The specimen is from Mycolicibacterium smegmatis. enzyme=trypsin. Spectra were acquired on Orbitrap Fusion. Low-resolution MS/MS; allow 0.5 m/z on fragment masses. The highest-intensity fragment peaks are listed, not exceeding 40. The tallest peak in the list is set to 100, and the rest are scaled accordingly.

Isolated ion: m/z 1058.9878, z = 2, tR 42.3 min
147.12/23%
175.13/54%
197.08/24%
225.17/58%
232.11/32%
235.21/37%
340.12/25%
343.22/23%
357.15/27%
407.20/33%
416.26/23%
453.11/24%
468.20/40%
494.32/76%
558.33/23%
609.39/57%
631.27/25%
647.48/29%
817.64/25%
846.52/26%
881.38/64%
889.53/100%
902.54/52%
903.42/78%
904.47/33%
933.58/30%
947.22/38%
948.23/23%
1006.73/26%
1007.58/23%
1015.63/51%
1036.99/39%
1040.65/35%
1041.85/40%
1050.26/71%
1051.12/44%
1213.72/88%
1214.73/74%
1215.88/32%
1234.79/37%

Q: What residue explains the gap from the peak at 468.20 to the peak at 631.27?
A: The gap is 163.07, which matches tyrosine (Y), residue mass 163.06.

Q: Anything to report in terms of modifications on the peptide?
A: None.

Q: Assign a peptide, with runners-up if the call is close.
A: {"SHDQYNTTIYGLDDRYR": "confident"}

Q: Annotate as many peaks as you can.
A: 175.13 [y1], 197.08 [a2], 225.17 [b2], 340.12 [b3], 468.20 [b4], 494.32 [y3], 609.39 [y4], 631.27 [b5], 846.52 [b7], 889.53 [y14 2+], 1006.73 [y16-H2O 2+], 1015.63 [y16 2+], 1050.26 [prec-H2O 2+]

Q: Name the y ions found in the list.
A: y1, y3, y4, y14 and y16.

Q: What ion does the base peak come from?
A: The peak at m/z 889.53 belongs to y14 2+, i.e. the last 14 residues (QYNTTIYGLDDRYR), charge 2+.

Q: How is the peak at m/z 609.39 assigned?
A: m/z 609.39 corresponds to y4, i.e. the last 4 residues (DRYR), charge 1+.

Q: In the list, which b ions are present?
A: b2, b3, b4, b5 and b7.